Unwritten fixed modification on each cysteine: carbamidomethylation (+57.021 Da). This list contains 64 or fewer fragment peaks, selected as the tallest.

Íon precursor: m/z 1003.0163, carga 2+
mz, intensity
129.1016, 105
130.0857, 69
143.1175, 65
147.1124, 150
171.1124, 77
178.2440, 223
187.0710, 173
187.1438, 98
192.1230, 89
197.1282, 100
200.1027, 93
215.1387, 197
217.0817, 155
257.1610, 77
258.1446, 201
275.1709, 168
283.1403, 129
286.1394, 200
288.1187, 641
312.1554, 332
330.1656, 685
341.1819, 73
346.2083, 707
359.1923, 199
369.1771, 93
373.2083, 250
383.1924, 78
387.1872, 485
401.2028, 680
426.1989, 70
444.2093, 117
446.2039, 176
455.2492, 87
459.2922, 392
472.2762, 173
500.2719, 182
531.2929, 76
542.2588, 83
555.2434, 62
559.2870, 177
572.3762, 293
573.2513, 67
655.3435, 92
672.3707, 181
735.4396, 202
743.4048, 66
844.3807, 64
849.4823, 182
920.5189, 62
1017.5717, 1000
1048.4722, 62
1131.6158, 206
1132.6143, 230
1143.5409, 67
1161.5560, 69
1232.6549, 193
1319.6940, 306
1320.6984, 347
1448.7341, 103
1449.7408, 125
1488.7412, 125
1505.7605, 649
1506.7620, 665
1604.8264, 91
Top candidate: ITDAVGQ[Deamidated]STNPANYLIAQK
Reliability: 98%
Elemental formula: C87H141N23O31
Error: +0.8 ppm
Observed mass: 2004.018 Da
Residues the ladder does not order: I1-T2
Interpreted peaks:
129.1016 y1-H2O+
130.0857 y1-NH3+
143.1175 int AV-CO
147.1124 y1+
171.1124 int AV
187.0710 int DA
187.1438 a2+
197.1282 b2-H2O+
200.1027 int AQ
215.1387 b2+
217.0817 int TD
257.1610 y2-H2O+
258.1446 y2-NH3+
275.1709 y2+
283.1403 int NPA
286.1394 int DAV
288.1187 int TDA
312.1554 b3-H2O+
330.1656 b3+
346.2083 y3+
373.2083 a4+
383.1924 b4-H2O+
387.1872 int TDAV
401.2028 b4+
446.2039 int PANY
459.2922 y4+
472.2762 a5+
500.2719 b5+
559.2870 int PANYL
572.3762 y5+
672.3707 int PANYLI
735.4396 y6+
849.4823 y7+
920.5189 y8+
1017.5717 y9+
1131.6158 y10+
1132.6143 y10+ iso1
1232.6549 y11+
1319.6940 y12+
1320.6984 y12+ iso1
1448.7341 y13+
1449.7408 y13+ iso1
1488.7412 y14-NH3+
1505.7605 y14+
1506.7620 y14+ iso1
1604.8264 y15+

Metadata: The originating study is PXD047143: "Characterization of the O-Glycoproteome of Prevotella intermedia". Organism(s): Prevotella intermedia ATCC 25611 = DSM 20706. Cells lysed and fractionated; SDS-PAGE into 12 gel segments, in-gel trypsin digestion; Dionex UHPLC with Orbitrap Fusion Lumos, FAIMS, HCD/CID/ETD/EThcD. Conditions of this sample: strain: ATCC 25611. Digestion was done with trypsin. Measured on Orbitrap Fusion Lumos.